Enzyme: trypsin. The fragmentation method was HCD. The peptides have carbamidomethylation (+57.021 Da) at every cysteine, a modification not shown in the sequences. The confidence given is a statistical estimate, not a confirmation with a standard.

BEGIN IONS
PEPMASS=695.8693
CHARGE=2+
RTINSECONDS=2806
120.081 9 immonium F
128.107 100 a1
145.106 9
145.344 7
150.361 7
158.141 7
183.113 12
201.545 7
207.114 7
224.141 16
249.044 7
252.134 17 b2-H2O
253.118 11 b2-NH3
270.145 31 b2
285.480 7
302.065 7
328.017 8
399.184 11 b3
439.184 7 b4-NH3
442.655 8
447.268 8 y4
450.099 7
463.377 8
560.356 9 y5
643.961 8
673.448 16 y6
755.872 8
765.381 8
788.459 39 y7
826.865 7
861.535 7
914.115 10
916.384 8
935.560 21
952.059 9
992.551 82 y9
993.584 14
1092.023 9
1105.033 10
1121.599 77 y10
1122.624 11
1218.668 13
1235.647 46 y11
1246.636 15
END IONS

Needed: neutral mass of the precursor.
Take the m/z, subtract 1.00728, multiply what remains by 2, and you get 1389.724 Da.

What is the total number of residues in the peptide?
The peptide is 12 residues long.

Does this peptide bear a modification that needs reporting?
Yes, it carries acetylation on the N-terminus.

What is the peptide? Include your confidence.
[Acetyl]-INEGFDLLRSGK (prob. 99%)

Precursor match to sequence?
The mass error is -0.8 ppm, as the calculated m/z is 695.8699.

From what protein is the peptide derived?
Alcohol dehydrogenase 1C (ADH1C, P00326), residues 356 to 367.

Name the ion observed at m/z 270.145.
What appears at m/z 270.145 is b2, namely the first 2 residues (IN), charge 1+.

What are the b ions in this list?
b2 and b3.